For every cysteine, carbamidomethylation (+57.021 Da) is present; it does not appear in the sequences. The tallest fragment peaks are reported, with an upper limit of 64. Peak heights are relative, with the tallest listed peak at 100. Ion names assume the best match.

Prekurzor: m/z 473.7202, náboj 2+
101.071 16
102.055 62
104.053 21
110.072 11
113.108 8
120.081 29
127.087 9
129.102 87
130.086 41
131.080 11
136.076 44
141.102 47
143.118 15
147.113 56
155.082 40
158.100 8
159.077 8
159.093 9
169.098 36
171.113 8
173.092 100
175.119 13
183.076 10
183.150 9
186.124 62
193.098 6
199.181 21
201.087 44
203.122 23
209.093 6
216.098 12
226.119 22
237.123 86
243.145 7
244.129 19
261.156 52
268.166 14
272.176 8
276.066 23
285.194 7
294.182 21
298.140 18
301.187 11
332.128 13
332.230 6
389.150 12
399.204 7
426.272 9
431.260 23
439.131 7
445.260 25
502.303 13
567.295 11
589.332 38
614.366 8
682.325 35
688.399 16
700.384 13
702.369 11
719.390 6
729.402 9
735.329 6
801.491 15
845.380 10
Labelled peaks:
120.081: imm F
129.102: y1-H2O
130.086: y1-NH3
136.076: imm Y
147.113: y1
237.123: a2
294.182: y2
389.150: int DCL
439.131: int YDC
567.295: y4
682.325: y5
845.380: y6
Ranked matches:
1. TYDCLFK 0.99
Formula: C43H63N9O13S; Calculated monoisotopic mass: 945.4266 Da; Precursor mass error: -0.8 ppm; Intensity explained: 30%; Cleavages seen: 5 of 6; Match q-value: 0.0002; From protein: Ras-related protein Rab-8A (732877, A0A8R2GDM6); Protein's organism: Bombyx mori; Precursor neutral mass: 945.426 Da; Residues whose order the peaks leave open: C4-L5

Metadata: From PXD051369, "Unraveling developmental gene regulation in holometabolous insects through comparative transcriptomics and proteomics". Taxon: Bombyx mori. Sample conditions: material: whole animal; time: egg, freshly laid (white); stage: egg. Peptides were produced with trypsin as the protease. Instrument and fragmentation method: Orbitrap Exploris 480, HCD.